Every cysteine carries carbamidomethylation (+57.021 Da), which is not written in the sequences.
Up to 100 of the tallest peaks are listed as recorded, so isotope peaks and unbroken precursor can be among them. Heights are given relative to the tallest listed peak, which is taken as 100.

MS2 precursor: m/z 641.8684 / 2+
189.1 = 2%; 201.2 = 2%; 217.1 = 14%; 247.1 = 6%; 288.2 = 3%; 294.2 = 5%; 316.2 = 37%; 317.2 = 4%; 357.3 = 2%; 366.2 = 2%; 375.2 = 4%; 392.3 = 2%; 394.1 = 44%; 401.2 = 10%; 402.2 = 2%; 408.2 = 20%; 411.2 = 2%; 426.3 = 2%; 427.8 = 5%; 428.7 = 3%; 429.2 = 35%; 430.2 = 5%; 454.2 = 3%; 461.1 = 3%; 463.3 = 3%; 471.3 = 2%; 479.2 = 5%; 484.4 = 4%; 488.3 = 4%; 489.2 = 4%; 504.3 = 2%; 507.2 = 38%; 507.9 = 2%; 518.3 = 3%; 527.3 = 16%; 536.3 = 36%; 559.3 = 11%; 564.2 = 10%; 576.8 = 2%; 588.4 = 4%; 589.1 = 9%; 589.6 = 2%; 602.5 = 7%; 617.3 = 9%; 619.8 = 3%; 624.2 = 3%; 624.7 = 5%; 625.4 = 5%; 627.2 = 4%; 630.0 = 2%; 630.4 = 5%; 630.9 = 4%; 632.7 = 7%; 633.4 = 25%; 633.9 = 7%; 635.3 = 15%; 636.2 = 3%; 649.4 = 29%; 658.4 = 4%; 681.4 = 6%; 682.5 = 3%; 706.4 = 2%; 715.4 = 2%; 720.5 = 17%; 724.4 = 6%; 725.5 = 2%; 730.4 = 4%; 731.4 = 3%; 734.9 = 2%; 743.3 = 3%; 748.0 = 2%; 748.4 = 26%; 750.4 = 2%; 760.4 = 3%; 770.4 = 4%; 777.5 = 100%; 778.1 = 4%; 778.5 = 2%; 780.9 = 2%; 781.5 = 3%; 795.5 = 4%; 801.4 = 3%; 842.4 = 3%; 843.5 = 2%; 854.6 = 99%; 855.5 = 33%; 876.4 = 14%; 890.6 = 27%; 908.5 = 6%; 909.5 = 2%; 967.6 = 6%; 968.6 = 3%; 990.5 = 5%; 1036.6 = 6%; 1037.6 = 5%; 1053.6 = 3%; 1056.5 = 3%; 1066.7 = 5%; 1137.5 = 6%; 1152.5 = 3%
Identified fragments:
559.3 → y(5)
658.4 → y(6) +V
854.6 → y(8) +PV
967.6 → y(9) +I
1066.7 → y(10) +V
217.1 → b(2) +SE
316.2 → b(3) +V
429.2 → b(4) +I
625.4 → b(6) +PV
724.4 → b(7) +V
781.5 → b(8) +G
411.2 → b(4)-H2O
706.4 → b(7)-H2O
189.1 → a(2)
401.2 → a(4)
430.2 → b(4) M+1
725.5 → b(7) M+1
855.5 → y(8) M+1
968.6 → y(9) M+1
Possible peptides: {"SEVIPVVGDVLR": "secure"}
Modifications: none
Formula: C57H99N15O18
Mass error: -5.5 ppm
Share of listed intensity explained: 30%
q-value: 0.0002
Residues whose order the peaks leave open: S1-E2, P5-V6, D9-R12

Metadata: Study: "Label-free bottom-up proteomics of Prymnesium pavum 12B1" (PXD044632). Species of origin: Prymnesium parvum. Recorded for this sample: strain: 12B1; material: lyophilized cell pellet; extract: tryptic peptides (urea/SDS lysate). The enzyme used for digestion was trypsin. Fragment spectra were generated by CID and measured on Orbitrap Fusion. Fragment tolerance: 0.5 m/z.